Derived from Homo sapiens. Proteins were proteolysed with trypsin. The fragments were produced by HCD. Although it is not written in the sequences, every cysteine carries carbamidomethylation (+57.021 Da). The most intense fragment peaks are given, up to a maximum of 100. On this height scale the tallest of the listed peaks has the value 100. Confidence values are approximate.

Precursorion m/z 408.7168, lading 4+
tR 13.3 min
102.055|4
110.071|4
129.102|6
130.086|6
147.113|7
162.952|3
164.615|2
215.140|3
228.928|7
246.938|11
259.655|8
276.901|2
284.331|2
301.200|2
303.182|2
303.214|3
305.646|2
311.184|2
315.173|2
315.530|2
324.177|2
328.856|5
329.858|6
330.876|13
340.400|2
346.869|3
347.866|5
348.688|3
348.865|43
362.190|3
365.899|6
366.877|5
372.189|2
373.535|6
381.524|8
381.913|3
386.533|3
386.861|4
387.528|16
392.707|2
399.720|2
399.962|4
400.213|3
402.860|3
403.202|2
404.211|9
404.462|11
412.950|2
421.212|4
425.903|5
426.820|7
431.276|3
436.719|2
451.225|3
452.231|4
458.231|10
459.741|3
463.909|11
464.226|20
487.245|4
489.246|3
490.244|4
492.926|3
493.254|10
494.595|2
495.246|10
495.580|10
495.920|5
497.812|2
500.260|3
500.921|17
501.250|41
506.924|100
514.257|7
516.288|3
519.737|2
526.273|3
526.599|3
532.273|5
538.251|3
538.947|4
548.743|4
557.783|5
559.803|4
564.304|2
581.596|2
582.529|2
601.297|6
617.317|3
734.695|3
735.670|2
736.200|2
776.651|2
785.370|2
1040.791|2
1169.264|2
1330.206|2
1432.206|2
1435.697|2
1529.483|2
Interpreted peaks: imm. E at 102.055, y1-H2O at 129.102, y1-NH3 at 130.086, y1 at 147.113, a2 at 215.140, y4++ at 259.655, y2 at 303.214, y5-H2O++ at 315.173, y5++ at 324.177, b6-H2O++ at 348.688, b9+++ at 372.189, y9+++ at 373.535, precursor-H2O++++ at 404.211, precursor-NH3++++ at 404.462, y3 at 431.276, y7-NH3++ at 451.225, y7++ at 459.741, y11+++ at 463.909, b8++ at 493.254, b12+++ at 495.920, y12+++ at 506.924, b4 at 514.257, y8++ at 516.288, b9++ at 557.783, y9++ at 559.803, b5 at 601.297, y10++ at 617.317
What it could be:
1. LERDSLRDESQRK (confident, 99%)
Chemical formula: C65H114N24O25 | Calculated monoisotopic mass: 1630.8387 Da | Explained intensity: 38% | Cleavages seen: 11 of 12 | Neutral mass: 1630.838 Da | Residues whose order the peaks leave open: R7-D8